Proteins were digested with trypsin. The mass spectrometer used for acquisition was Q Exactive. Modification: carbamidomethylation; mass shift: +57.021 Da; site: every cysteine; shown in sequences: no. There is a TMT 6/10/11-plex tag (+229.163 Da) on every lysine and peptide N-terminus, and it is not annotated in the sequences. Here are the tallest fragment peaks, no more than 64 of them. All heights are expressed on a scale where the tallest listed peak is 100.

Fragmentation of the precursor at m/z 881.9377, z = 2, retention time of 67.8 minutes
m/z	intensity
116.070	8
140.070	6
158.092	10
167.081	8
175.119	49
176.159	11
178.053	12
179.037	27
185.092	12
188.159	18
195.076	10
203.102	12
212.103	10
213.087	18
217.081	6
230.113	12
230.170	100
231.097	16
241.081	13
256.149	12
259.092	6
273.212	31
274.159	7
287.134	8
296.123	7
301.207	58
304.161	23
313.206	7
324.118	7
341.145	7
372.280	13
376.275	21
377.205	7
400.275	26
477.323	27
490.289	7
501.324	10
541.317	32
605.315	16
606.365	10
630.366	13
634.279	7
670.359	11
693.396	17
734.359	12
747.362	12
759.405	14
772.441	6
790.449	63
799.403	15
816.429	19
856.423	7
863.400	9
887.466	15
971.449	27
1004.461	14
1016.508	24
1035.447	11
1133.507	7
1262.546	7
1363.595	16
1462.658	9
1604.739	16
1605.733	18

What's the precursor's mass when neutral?
1761.861 Da = 2 × (m/z − 1.00728).

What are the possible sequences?
AVTEQ(deam)GAELSNEER
Certainty: 0.99

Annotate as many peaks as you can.
y1-NH3 = 158.092; y1 = 175.119; whole tag = 230.170; a1 = 273.212; y2-NH3 = 287.134; b1 = 301.207; y2 = 304.161; a2 = 372.280; b2 = 400.275; b3 = 501.324; b4 = 630.366; y5 = 634.279; y6 = 747.362; b5 = 759.405; b6-NH3 = 799.403; b6 = 816.429; b7 = 887.466; y9 = 1004.461; b8 = 1016.508; y10 = 1133.507; y11 = 1262.546; y12 = 1363.595; y13 = 1462.658

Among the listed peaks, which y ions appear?
y1, y2, y5, y6, y9, y10, y11, y12 and y13.